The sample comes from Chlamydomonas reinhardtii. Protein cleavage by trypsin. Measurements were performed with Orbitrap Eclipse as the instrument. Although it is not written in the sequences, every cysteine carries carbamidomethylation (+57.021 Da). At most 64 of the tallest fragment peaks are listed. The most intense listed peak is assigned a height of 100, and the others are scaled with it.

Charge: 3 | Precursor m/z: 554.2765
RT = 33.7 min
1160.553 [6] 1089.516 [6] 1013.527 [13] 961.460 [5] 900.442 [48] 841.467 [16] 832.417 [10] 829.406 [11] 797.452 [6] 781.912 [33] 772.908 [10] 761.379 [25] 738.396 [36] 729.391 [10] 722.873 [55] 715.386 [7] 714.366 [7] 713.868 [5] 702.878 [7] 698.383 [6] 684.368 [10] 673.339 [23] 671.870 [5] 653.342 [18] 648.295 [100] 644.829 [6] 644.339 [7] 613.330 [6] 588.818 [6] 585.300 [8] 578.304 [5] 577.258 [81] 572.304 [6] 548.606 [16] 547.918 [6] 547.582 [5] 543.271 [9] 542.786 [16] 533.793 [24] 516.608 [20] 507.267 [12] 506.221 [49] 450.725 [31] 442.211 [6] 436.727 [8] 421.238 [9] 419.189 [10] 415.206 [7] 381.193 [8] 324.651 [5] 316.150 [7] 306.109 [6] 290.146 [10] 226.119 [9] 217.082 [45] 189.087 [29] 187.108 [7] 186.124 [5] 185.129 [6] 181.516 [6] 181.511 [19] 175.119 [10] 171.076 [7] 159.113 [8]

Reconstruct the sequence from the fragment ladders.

The 3+ precursor at m/z 554.2765 corresponds to a neutral mass of 1659.808 Da.

y series read C-terminus first; origin at water plus a proton (19.018):
y1 175.119: +156.101 = R
y2 290.146: +115.027 = D
y3 419.189: +129.043 = E
y4 506.221: +87.032 = S
y5 577.258: +71.037 = A
y6 648.295: +71.037 = A
y7 761.379: +113.084 = L/I
y8 832.417: +71.038 = A
y9 961.460: +129.043 = E
y10 1089.516: +128.056 = Q
y11 1160.553: +71.037 = A
Remainder from the last y ion to MH+: 500.26 = a gap that this step does not resolve

We read the b series from the N-terminus, starting from a proton (1.007):
b2 217.082: +216.075 = a gap that could be D + T, or E + S
b3 316.150: +99.068 = V
b? 572.304: +256.154 = a gap that could be K + Q
b? 829.406: +257.102 = a gap that could be A + W, or C(+57.02) + P, or E + Q
b? 900.442: +71.036 = A
b? 1013.527: +113.085 = L/I

b 316.150 plus y 1160.553 differs from the neutral mass plus two protons by 185.12 = a gap that could be G + K

Result: (216.075 Da)V(185.12 Da)AQEALAASEDR, incomplete where a mass is shown. Each L may be isoleucine.

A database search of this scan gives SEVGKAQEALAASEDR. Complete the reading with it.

216.075 = SE (calculated 216.075)
185.12 = GK (calculated 185.116)
Its calculated mass is 1659.806 Da, and the precursor gives 1659.808.

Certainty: very high, 99%
Fragment matches: {"y1": 175.119, "internal-AL": 185.129, "internal-GK": 186.124, "a2": 189.087, "b2": 217.082, "y2": 290.146, "b3": 316.150, "y6++": 324.651, "y7++": 381.193, "b8++": 415.206, "y3": 419.189, "b9-NH3++": 442.211, "b9++": 450.725, "y4": 506.221, "b10++": 507.267, "b11++": 542.786, "parent-NH3+++": 548.606, "b6": 572.304, "y5": 577.258, "b12++": 578.304, "y12++": 644.829, "y6": 648.295, "y13++": 673.339, "y14-H2O++": 713.868, "y14-NH3++": 714.366, "y14++": 722.873, "y7": 761.379, "b8": 829.406, "y8": 832.417, "b9": 900.442, "y9": 961.460, "b10": 1013.527, "y10": 1089.516, "y11": 1160.553}